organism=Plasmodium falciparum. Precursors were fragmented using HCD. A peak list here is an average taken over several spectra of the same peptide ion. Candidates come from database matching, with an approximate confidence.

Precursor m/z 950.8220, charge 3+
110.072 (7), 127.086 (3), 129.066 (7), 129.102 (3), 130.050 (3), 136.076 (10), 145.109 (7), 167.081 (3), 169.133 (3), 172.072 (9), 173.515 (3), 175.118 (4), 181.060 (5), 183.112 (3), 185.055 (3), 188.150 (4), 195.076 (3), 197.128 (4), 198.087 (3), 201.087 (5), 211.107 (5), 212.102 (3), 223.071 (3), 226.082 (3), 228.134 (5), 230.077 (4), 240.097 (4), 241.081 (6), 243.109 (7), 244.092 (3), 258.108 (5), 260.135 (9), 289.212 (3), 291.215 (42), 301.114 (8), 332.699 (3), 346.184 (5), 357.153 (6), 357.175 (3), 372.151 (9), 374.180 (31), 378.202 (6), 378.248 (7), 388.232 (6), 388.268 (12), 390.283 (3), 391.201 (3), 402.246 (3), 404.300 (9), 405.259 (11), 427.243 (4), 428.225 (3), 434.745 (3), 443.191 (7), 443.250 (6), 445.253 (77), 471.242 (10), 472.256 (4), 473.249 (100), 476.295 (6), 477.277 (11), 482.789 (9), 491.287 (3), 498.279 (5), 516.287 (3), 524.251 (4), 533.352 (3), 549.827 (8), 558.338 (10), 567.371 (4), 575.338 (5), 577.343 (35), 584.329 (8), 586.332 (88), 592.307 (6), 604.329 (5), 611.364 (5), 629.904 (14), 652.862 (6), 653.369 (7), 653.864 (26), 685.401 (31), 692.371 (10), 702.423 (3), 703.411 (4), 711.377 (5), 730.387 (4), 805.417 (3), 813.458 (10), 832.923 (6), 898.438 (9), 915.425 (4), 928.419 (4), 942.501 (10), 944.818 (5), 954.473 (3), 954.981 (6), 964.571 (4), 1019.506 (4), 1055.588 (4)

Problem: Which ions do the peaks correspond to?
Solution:
291.215  y(1)
405.259  y(2)
476.295  y(3)
577.343  y(4)
692.371  y(5)
964.571  y(6)
482.789  y(6)^2+
604.329  y(8)^2+
653.864  y(9)^2+
711.377  y(10)^2+
832.923  y(12)^2+
898.438  y(13)^2+
954.981  y(14)^2+
1019.506  y(15)^2+
260.135  b(1)
374.180  b(2)
473.249  b(3)
586.332  b(4)
685.401  b(5)
813.458  b(6)
942.501  b(7)
1055.588  b(8)
388.232  y(2)-NH3
357.153  b(2)-NH3
346.184  a(2)
445.253  a(3)
558.338  a(4)
944.818  prec-H2O^3+
226.082  int. NE-H2O
228.134  int. VQ
240.097  int. QE-H2O
244.092  int. NE
258.108  int. QE
357.175  int. VQE
402.246  int. EK(+144.10)
498.279  int. NEK(+144.10)-H2O
516.287  int. NEK(+144.10)
145.109  tag ion

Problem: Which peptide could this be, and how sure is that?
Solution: {"(+144.10)-DNVIVQEIMNEDVNEK(+144.10)DTANK(+144.10)": "very strong, 99%"}

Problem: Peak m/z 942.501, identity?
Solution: m/z 942.501 corresponds to b(7), i.e. the first 7 residues (DNVIVQE), charge 1+.

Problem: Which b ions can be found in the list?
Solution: b1, b2, b3, b4, b5, b6, b7 and b8.